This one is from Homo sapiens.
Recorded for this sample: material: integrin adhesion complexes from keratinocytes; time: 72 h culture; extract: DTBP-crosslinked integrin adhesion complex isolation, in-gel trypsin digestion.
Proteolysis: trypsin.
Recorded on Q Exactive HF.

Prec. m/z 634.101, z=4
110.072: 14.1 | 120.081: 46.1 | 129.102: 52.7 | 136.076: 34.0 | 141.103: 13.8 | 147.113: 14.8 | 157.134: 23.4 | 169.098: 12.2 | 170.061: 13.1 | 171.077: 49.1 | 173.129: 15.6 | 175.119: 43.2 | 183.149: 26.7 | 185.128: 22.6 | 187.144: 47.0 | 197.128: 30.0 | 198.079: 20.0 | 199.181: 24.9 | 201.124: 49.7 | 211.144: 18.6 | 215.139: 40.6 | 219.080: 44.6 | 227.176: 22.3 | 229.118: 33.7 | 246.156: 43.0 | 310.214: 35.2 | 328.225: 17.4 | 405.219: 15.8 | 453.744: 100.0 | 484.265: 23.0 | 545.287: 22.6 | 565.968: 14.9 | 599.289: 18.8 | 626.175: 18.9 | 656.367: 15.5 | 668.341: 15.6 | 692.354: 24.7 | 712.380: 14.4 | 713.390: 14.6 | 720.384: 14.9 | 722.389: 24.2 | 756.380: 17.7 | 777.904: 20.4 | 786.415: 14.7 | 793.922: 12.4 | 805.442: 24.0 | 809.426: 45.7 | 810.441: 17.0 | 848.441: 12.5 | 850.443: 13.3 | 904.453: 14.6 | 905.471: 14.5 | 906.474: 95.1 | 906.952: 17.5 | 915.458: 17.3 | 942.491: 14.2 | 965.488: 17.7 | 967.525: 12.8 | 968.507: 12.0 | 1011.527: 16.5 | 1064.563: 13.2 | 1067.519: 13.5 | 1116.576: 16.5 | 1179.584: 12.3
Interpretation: LTLLAPLNSVFK(+57.02)DGTPPIDAHTR
P(correct): 70%
Measured neutral mass: 2532.375 Da
Matched peaks:
| m/z | ion |
|---|---|
| 175.12 | y(1) +R |
| 484.27 | y(4) +AHT |
| 599.29 | y(5) +D |
| 712.38 | y(6) +I |
| 809.43 | y(7) +P |
| 405.22 | y(7) 2+ |
| 906.47 | y(8) +P |
| 453.74 | y(8) 2+ |
| 1064.56 | y(10) +GT |
| 1179.58 | y(11) +D |
| 756.38 | y(13) 2+ +FK(+57.02) |
| 1011.53 | y(18) 2+ |
| 215.14 | b(2) +LT |
| 328.23 | b(3) +L |
| 197.13 | b(2)-H2O |
| 310.21 | b(3)-H2O |
| 805.44 | b(15)-H2O 2+ |
| 187.14 | a(2) |
| 141.10 | int AP-CO |
| 157.13 | int LA-CO |
| 169.10 | int AP |
| 183.15 | int PL-CO |
| 185.13 | int LA |
| 199.18 | int LL-CO |
| 201.12 | int ID-CO |
| 211.14 | int PL |
| 227.18 | int LL |
| 229.12 | int ID |
| 110.07 | imm(H) |
| 120.08 | imm(F) |